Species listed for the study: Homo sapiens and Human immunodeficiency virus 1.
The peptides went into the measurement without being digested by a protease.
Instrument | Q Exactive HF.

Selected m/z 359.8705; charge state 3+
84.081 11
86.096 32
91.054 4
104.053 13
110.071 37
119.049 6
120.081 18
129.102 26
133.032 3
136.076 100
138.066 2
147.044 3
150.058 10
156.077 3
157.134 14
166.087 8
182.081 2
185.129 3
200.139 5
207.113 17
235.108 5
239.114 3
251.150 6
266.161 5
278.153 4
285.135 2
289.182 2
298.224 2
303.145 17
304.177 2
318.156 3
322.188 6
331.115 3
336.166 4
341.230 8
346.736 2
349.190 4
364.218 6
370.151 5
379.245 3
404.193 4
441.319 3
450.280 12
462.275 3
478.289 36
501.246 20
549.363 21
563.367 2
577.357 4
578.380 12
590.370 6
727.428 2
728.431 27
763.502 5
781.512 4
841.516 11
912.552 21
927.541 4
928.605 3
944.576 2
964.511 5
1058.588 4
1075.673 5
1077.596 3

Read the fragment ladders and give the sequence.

The uncharged mass of the precursor at m/z 359.8705 (3+) is 1076.590 Da.

The y ladder begins at 19.018 (water plus a proton) and is read from the C-terminus:
y1 166.087: +147.069 = F
y2 303.145: +137.058 = H
y3 404.193: +101.048 = T
y4 501.246: +97.053 = P
y? 964.511: +463.265 = a gap, left open
From the final y ion to the full peptide (MH+): 113.09 = L/I

From a start of one proton (1.007), the b ions read from the N-terminal end:
b2 185.129: +184.122 = possibly A + L/I
b3 341.230: +156.101 = R
b4 478.289: +137.059 = H
b5 577.357: +99.068 = V

Between the cleavages of b 185.129 and y 964.511, by the precursor mass: 71.04 = A

The match is the peptide LARHVPTHF. Its calculated mass is 1076.588 Da. Caveat: nothing in these steps tells L from I.

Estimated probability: 0.99
Fragment matches:
- Imm-H, 110.071
- b4, 478.289
- Imm-L/I, 86.096
- a5, 549.363
- y4, 501.246
- Imm-F, 120.081
- y2, 303.145
- a2, 157.134
- b3, 341.230
- y1, 166.087
- y8, 964.511
- b5, 577.357
- internal PTH, 336.166
- y3, 404.193
- p, 1077.596
- b2, 185.129
- internal PTH-H2O, 318.156
- y2-H2O, 285.135
- b5^2, 289.182
Probably co-isolated: YAIHKIAKM (3+, m/z 358.88): y1 150.058, b2 235.108, y2 278.153, y3 349.190, y4 462.275, y5 590.370, y6 727.428